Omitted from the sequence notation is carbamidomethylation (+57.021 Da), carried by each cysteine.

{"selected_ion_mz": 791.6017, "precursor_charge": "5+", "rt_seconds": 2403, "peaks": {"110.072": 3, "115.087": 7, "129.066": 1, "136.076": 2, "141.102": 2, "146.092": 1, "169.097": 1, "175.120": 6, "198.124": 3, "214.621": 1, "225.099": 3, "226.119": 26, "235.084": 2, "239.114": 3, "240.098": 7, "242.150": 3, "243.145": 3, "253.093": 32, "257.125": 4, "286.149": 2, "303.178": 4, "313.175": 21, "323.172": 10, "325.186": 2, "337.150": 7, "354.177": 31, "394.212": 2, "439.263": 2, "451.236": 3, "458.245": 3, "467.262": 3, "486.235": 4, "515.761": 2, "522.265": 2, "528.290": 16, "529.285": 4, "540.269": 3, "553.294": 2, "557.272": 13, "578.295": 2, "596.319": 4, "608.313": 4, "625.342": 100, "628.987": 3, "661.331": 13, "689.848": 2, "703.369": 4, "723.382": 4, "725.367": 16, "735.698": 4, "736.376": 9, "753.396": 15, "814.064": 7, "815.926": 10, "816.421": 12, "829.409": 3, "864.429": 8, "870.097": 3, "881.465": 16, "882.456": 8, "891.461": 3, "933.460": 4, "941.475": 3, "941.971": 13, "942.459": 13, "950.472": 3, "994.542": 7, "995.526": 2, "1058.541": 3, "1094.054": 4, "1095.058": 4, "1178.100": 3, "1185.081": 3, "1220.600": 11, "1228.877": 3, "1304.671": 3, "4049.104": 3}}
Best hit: DHPPTLPLQQHQHQPQPPQYAPAPQQLQQPPQQR
How sure: probable, 90%
Elemental formula: C175H265N55O51 | Calculated monoisotopic mass: 3952.9833 Da | Mass error: -2.8 ppm | Cleavages seen: 12 of 33 | Species: Homo sapiens | Precursor neutral mass: 3952.972 Da | Residues the ladder does not order: D1-H2, P3-L6, P7-Q14, P15-Q16, P17-Q19, Y20-Q26, P31-Q32
Assignments: 110.072 [immonium H]; 136.076 [immonium Y]; 141.102 [internal AP-CO]; 169.097 [internal AP]; 175.120 [y1]; 198.124 [internal QP-CO]; 225.099 [a2]; 226.119 [internal QP]; 235.084 [b2-H2O]; 242.150 [internal LQ]; 253.093 [b2]; 257.125 [internal QQ]; 286.149 [y2-NH3]; 303.178 [y2]; 313.175 [y5++]; 323.172 [internal PQP]; 354.177 [internal QPQ]; 467.262 [internal PLQQ]; 486.235 [internal PPQY]; 522.265 [internal PAPQQ]; 528.290 [y4]; 553.294 [y9-NH3++]; 557.272 [internal PPQYA]; 608.313 [y5-NH3]; 625.342 [y5]; 661.331 [b6]; 723.382 [internal PQQLQQ]; 735.698 [b19+++]; 736.376 [y6-NH3]; 753.396 [y6]; 829.409 [b14++]; 864.429 [y7-NH3]; 881.465 [y7]; 933.460 [b16-NH3++]; 941.971 [b16++]; 994.542 [y8]; 1094.054 [b19-H2O++]

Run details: Sampled organism(s): Homo sapiens. Fragmentation | HCD.